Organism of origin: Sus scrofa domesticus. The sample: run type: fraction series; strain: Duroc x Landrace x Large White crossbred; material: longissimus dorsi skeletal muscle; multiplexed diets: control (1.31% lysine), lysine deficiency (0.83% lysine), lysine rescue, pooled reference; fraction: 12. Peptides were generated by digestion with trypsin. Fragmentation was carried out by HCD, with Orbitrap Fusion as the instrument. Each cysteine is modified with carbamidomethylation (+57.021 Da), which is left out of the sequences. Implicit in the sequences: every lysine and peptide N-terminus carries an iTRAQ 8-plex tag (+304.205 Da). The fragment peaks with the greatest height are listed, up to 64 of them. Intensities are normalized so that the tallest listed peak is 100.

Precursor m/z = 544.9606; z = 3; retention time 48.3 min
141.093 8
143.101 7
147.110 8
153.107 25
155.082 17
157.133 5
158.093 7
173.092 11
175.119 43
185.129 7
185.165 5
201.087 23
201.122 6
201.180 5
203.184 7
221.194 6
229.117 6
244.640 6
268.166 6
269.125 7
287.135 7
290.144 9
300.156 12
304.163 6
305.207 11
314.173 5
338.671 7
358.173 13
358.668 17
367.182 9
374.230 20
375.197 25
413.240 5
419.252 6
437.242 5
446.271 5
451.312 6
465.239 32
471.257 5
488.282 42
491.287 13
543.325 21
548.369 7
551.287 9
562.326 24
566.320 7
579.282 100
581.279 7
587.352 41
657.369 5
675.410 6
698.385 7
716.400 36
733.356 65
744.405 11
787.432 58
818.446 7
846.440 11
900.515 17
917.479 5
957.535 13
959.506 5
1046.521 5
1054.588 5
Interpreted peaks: [(175.119, "y1 +R"), (304.163, "y2 +E"), (375.197, "y3 +A"), (488.282, "y4 +I"), (244.640, "y4^2"), (587.352, "y5 +V"), (716.400, "y6 +E"), (787.432, "y7 +A"), (900.515, "y8 +L"), (957.535, "y9 +G"), (1054.588, "y10 +P"), (465.239, "b1 +C"), (579.282, "b2 +N"), (733.356, "b4 +PG"), (846.440, "b5 +L"), (917.479, "b6 +A"), (1046.521, "b7 +E"), (158.093, "y1-NH3"), (287.135, "y2-NH3"), (358.173, "y3-NH3"), (471.257, "y4-NH3"), (698.385, "y6-H2O"), (437.242, "a1"), (551.287, "a2"), (818.446, "a5"), (155.082, "int PG"), (157.133, "int LA-CO"), (173.092, "int AE-CO"), (185.129, "int LA"), (201.087, "int AE"), (201.122, "int EV-CO"), (229.117, "int EV"), (268.166, "int PGL"), (269.125, "int NPG"), (300.156, "int AEV"), (314.173, "int LAE"), (413.240, "int LAEV")]
Call: CNPGLAEVIAER [confident]
Mods: only the fixed ones; Formula: C62[13C]7H117N20[15N]O22S; Calculated mass: 1631.8608 Da; Precursor error: -0.5 ppm; Share of listed intensity explained: 72%; Backbone bonds with an ion: 11 of 11; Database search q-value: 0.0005; Order not fixed by the main ion series: none